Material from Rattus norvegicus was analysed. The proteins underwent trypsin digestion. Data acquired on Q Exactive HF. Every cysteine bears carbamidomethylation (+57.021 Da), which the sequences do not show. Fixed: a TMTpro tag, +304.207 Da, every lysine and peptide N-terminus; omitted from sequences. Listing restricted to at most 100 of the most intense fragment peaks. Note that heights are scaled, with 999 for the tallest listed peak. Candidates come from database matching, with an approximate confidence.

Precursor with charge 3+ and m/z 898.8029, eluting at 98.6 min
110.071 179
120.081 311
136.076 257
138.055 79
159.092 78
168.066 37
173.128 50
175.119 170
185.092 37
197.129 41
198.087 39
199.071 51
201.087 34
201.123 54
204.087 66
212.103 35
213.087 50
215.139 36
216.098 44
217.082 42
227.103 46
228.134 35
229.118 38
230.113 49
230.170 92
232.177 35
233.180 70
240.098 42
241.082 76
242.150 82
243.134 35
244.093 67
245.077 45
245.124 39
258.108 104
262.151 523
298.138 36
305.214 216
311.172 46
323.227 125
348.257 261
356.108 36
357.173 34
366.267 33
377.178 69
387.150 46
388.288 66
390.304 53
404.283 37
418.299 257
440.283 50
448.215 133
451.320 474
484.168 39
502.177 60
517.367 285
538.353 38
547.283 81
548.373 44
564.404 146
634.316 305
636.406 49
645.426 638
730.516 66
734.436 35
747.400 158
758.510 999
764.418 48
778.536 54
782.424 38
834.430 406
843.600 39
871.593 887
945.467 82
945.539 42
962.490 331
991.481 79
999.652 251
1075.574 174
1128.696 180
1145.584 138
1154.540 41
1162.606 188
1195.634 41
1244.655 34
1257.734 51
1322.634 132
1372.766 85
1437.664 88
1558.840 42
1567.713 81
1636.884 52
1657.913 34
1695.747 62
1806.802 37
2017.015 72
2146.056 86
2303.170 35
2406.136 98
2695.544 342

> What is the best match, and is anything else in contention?
LVQLIQEEDCSLQSLSVADSR - 0.99

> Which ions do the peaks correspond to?
758.510: b4+
871.593: b5+
645.426: b3+
262.151: y2+
834.430: y8+
962.490: y9+
634.316: y6+
517.367: b2+
418.299: b1+
999.652: b6+
305.214: cleaved tag
1162.606: y11+
1128.696: b7+
1075.574: y10+
175.119: y1+
747.400: y7+
1145.584: y11-NH3+
448.215: y4+
1322.634: y12+
258.108: int. QE
1437.664: y13+
1372.766: b9+
242.150: int. QL
945.467: y9-NH3+
547.283: y5+
377.178: y3+
730.516: a4+
1695.747: y15+
502.177: int. QEED
201.123: int. SL
390.304: a1+
1257.734: b8+
173.128: int. SL-CO
230.113: int. QE-CO
387.150: int. QEE
245.077: int. ED
216.098: y4-NH3++
217.082: int. ED-CO
240.098: int. QE-H2O
245.124: y2-NH3+
843.600: a5+
228.134: int. VQ